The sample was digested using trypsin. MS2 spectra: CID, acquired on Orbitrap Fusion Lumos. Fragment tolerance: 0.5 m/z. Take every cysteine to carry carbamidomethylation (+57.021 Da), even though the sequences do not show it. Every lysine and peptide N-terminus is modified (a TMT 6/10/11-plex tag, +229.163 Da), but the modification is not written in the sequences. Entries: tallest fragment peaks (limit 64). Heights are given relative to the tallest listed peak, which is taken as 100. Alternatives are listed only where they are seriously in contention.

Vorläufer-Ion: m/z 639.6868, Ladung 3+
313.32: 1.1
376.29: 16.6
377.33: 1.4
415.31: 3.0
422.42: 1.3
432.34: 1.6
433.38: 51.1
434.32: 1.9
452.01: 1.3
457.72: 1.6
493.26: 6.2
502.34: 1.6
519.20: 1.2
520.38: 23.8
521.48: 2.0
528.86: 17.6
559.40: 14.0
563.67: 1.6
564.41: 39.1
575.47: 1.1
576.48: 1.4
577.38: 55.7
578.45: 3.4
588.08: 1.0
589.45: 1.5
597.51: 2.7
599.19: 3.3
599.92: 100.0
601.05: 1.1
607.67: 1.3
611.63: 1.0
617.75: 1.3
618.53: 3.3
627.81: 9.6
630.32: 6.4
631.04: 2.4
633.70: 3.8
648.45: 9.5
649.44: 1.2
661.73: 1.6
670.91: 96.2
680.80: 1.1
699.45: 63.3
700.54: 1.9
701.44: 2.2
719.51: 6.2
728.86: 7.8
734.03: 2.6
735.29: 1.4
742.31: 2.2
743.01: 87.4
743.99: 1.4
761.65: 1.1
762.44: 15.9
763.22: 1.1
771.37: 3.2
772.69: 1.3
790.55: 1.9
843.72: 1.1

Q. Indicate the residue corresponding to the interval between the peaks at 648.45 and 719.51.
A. Peak-to-peak difference 71.06; matches alanine (A), residue mass 71.04.

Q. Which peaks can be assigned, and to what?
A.
  376.29 y1
  433.38 y2
  520.38 y3
  577.38 y4
  648.45 y5
  719.51 y6
  564.41 b11 2+
  599.92 b12 2+
  670.91 b14 2+
  699.45 b15 2+
  743.01 b16 2+
  771.37 b17 2+
  415.31 y2-H2O
  559.40 y4-H2O
  701.44 y6-H2O
  734.03 b16-H2O 2+
  762.44 b17-H2O 2+
  528.86 b10 2+ or y11-H2O 2+
  377.33 y1 M+1
  434.32 y2 M+1
  521.48 y3 M+1
  578.45 y4 M+1
  649.44 y5 M+1

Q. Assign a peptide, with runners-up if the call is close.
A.
  AAEAAEAAAAAAAAGSGK, 99%

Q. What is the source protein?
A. Zinc finger TRAF-type-containing protein 1 (ZFTRAF1, P0DTL6), residues 83 to 100.

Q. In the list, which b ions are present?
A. b11, b12, b14, b15, b16 and b17.